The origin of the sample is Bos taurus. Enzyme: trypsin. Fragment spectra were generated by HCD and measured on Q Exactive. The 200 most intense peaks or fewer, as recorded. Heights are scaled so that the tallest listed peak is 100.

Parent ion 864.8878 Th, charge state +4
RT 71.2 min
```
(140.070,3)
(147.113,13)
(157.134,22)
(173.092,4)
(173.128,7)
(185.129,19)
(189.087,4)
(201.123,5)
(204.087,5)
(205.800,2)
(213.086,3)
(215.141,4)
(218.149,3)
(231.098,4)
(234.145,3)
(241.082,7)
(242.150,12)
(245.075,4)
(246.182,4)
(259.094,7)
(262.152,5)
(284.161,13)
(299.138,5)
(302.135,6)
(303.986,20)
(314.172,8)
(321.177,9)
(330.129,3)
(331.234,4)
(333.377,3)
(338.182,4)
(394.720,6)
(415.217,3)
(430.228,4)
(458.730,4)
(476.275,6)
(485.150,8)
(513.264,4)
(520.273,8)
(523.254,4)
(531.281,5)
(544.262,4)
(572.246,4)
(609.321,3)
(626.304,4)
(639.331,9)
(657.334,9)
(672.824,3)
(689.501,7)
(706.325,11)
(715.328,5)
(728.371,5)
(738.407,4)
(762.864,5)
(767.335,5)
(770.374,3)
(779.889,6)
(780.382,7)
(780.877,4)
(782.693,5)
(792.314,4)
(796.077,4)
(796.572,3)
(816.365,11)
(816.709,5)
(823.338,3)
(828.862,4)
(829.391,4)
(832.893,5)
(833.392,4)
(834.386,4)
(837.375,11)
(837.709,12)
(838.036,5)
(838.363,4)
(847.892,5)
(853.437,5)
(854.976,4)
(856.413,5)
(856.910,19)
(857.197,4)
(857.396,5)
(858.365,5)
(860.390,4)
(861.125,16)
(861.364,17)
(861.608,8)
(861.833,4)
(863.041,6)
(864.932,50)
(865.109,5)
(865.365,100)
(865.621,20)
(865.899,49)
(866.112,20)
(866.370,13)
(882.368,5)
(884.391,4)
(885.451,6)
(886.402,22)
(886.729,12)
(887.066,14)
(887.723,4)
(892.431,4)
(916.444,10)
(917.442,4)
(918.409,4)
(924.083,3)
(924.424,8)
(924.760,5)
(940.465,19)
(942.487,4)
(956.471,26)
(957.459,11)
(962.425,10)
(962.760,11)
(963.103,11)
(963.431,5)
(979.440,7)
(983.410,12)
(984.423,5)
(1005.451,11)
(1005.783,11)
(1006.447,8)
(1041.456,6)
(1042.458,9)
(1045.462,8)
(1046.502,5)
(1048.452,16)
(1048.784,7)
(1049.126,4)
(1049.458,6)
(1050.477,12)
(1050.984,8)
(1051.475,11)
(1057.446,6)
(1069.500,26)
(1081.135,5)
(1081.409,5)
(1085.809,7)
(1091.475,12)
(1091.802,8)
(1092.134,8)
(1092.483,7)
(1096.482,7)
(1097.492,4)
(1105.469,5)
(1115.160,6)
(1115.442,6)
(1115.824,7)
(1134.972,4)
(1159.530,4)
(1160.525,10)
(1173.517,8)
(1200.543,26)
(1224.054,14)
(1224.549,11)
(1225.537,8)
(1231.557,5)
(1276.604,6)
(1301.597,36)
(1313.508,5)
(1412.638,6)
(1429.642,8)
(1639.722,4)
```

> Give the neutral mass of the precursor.
With 1.00728 as the proton mass, (m/z − 1.00728) × 4 = 3455.522 Da.

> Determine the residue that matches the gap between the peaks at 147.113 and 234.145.
Peak-to-peak difference 87.032; matches serine (S), residue mass 87.032.

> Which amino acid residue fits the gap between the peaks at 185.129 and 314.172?
Measured gap 129.043 versus residue mass 129.043: a match to glutamate (E).

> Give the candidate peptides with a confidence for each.
- LAEEEDLFDSAHPEEGDLDLAN[Deamidated]ESTAHAQSSK	0.90

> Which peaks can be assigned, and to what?
147.113	y1
234.145	y2
321.177	y3
520.273	y5
657.334	y6
728.371	y7
415.217	y8²⁺
916.444	y9
458.730	y9²⁺
523.254	y10²⁺
1160.525	y11
1231.557	y12
672.824	y13²⁺
1050.477	y20²⁺
837.375	y24³⁺
886.402	y25³⁺
924.083	y26³⁺
962.425	y27³⁺
1005.451	y28³⁺
1048.452	y29³⁺
1091.475	y30³⁺
1115.160	y31³⁺
185.129	b2
314.172	b3
639.331	y6-H2O
572.246	y11-NH3²⁺
1041.456	y20-H2O²⁺
157.134	a2
860.390	precursor-H2O⁴⁺
330.129	internal AEE
837.709	y24³⁺ 13C
838.036	y24³⁺ 13C2
838.363	y24³⁺ 13C3
886.729	y25³⁺ 13C
887.066	y25³⁺ 13C2
917.442	y9 13C
924.424	y26³⁺ 13C
924.760	y26³⁺ 13C2
962.760	y27³⁺ 13C
963.103	y27³⁺ 13C2
963.431	y27³⁺ 13C3
1005.783	y28³⁺ 13C
1048.784	y29³⁺ 13C
1049.126	y29³⁺ 13C2
1049.458	y29³⁺ 13C3
1050.984	y20²⁺ 13C
1091.802	y30³⁺ 13C
1092.134	y30³⁺ 13C2

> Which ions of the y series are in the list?
y1, y2, y3, y5, y6, y7, y8, y9, y10, y11, y12, y13, y20, y24, y25, y26, y27, y28, y29, y30 and y31.